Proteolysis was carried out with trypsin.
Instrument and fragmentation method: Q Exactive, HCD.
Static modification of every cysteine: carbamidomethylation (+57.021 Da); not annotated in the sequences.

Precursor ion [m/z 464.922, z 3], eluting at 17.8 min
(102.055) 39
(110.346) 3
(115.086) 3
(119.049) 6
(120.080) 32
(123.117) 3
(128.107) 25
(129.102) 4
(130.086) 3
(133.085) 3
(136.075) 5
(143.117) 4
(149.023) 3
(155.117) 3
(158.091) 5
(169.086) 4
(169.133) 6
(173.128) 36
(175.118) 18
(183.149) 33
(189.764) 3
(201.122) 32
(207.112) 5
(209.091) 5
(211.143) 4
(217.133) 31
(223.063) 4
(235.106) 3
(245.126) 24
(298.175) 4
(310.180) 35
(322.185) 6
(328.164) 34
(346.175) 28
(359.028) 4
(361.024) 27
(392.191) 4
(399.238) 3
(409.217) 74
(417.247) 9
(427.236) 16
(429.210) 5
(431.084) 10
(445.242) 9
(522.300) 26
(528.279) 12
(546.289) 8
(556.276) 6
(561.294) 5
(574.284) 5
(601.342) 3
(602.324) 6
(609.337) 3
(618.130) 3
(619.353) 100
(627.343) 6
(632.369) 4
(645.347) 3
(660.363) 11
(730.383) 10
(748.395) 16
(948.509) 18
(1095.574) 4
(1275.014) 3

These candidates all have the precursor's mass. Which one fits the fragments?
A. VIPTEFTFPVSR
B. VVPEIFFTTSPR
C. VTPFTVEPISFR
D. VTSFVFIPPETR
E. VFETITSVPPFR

C. b and y ions with a match: 2 for A, 2 for B, 13 for C, 2 for D and 2 for E.

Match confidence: 99%
Assignments: 619.35 is y5, 409.22 is y3, 102.06 is imm. E, 173.13 is a2, 310.18 is y5^2+, 328.16 is int(TPF-H2O), 183.15 is int(PI-CO), 120.08 is imm. F, 201.12 is b2, 217.13 is int(PF-CO), 346.18 is int(TPF), 522.30 is y4, 245.13 is int(PF), 175.12 is y1, 948.51 is y8, 427.24 is b4-H2O, 748.40 is y6, 528.28 is b5-H2O, 730.38 is y6-H2O, 417.25 is a4, 445.24 is b4, 546.29 is b5, 627.34 is b6-H2O, 602.32 is y5-NH3, 322.19 is y2, 574.28 is int(PFTVE), 158.09 is y1-NH3, 207.11 is int(SF-CO), 211.14 is int(PI), 1095.57 is y9, 392.19 is y3-NH3, 298.18 is b3, 235.11 is int(SF), 601.34 is y5-H2O